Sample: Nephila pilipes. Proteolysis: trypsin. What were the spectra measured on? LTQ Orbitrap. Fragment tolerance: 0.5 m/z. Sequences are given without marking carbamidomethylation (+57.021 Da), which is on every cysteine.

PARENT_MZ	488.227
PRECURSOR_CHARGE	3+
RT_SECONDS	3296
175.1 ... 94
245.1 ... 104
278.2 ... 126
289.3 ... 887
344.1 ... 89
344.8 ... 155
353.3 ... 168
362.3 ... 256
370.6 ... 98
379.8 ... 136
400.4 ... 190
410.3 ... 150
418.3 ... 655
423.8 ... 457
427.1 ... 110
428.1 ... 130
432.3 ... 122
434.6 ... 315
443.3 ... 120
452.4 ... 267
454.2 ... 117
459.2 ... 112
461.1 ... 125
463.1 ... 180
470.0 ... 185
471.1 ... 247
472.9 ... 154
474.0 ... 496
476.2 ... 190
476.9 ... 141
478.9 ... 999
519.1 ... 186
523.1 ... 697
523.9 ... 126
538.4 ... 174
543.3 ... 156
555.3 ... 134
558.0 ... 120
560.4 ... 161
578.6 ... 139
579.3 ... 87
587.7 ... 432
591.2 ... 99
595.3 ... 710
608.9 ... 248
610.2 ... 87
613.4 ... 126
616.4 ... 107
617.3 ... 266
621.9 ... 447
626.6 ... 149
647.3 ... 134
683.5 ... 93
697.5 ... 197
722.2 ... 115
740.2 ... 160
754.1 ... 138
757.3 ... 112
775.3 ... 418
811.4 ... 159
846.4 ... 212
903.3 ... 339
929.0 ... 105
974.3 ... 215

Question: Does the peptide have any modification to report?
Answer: None to report.

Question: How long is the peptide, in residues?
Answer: The peptide is 18 residues long.

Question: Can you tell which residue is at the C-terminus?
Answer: Arginine, i.e. R.

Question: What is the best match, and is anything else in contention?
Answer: GYGPGGASGAAAAADGGR
Conf.: near certain

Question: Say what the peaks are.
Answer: 175.1: y1 | 278.2: b3 | 289.3: y3 | 423.8: b11++ | 432.3: b5 | 452.4: y11++ | 459.2: b12++ | 471.1: b6-H2O | 560.4: b7 | 587.7: b15++ | 616.4: b16++ | 617.3: y7 | 621.9: y16++ | 647.3: b8 | 775.3: b10 | 846.4: b11 | 903.3: y11

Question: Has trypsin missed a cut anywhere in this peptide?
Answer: Count: 0.